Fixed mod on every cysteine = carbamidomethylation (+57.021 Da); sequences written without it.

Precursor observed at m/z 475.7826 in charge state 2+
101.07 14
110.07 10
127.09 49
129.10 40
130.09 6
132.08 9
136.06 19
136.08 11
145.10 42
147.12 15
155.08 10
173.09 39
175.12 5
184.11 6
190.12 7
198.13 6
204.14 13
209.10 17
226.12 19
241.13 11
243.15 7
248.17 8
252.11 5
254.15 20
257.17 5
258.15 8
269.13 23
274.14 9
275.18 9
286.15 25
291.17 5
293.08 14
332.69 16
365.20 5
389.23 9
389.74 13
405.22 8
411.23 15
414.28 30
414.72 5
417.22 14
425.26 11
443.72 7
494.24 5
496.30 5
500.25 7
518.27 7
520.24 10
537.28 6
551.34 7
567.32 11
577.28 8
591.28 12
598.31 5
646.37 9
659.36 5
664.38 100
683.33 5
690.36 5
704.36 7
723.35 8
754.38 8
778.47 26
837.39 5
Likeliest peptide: TAINHPLGK [firm]
Mods: none; Calculated monoisotopic mass: 949.5345 Da; Intensity explained: 31%; Cleavages seen: 6 of 8; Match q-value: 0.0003; Precursor neutral mass: 949.551 Da; Order not shown by the fragments: I3-N4, P6-L7
Fragment ions: imm(H) 110.07 | y1-H2O+ 129.10 | y1-NH3+ 130.09 | a2+ 145.10 | y1+ 147.12 | b2-H2O+ 155.08 | b2+ 173.09 | y2+ 204.14 | int. INH 365.20 | y7++ 389.74 | y4+ 414.28 | y8++ 425.26 | b5+ 537.28 | y5+ 551.34 | y7+ 778.47
Probably mixed in: LHDGATQLADGSNK, charge 3, m/z 476.24; its peaks: b5+ 494.24 | y5+ 520.24 | y6+ 591.28 | b7+ 723.35

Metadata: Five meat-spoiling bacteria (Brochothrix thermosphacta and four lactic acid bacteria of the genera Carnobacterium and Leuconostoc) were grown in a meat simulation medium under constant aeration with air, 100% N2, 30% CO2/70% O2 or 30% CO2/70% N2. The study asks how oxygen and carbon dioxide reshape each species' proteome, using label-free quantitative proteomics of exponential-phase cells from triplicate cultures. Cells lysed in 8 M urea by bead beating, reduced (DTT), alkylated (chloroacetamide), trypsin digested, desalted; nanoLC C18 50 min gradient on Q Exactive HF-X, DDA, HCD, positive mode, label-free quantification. Sample details: material: bacterial cells; medium: meat simulation medium; time: exponential growth phase. Peptides were produced with trypsin as the protease. Instrument: Q Exactive HF-X, HCD.